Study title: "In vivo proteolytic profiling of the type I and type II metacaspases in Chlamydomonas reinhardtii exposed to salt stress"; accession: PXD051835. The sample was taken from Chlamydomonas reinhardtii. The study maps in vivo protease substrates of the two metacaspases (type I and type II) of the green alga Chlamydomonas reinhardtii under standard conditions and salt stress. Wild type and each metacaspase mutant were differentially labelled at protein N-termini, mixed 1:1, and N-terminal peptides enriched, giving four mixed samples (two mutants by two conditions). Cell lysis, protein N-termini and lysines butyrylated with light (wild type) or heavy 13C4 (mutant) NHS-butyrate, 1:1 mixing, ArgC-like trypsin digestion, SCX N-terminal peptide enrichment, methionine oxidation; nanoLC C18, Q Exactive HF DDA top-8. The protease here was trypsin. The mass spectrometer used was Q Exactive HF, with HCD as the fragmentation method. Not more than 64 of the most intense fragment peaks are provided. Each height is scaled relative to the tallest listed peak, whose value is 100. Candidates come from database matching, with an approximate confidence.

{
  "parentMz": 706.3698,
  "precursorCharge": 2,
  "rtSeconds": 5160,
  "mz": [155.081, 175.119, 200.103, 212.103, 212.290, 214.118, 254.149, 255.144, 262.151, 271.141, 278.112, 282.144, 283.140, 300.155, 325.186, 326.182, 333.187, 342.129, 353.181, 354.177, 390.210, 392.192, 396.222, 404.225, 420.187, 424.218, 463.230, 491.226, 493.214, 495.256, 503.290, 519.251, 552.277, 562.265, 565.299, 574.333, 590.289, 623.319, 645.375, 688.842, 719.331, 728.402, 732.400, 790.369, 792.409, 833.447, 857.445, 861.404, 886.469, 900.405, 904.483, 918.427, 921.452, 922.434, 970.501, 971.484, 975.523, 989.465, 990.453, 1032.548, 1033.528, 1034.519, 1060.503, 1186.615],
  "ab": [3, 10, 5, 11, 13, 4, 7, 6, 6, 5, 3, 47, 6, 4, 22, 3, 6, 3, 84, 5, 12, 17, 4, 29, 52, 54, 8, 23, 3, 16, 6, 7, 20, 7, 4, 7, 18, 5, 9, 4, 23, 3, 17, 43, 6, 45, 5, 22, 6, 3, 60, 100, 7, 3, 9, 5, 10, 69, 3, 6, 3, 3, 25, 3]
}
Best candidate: QPGPGAATSAALGGTR
Confidence: 99%
Modified residues: none | Calculated mass: 1410.7215 Da | Intensity explained: 30% | Cleavages seen: 13 of 15 | Observed mass: 1410.725 Da | Stretches of unproven order: Q1-P2, G14-T15
Fragment annotation: 904.483 -> y10; 420.187 -> b5-17; 833.447 -> y9; 491.226 -> b6-17; 732.400 -> y8; 390.210 -> y4; 212.103 -> int GPG; 175.119 -> y1; 975.523 -> y11; 645.375 -> y7; 574.333 -> y6; 562.265 -> b7-17; 886.469 -> y10-18; 255.144 -> a3; 283.140 -> b3; 1032.548 -> y12; 503.290 -> y5; 333.187 -> y3; 200.103 -> int GAA; 565.299 -> y13^2; 1186.615 -> y14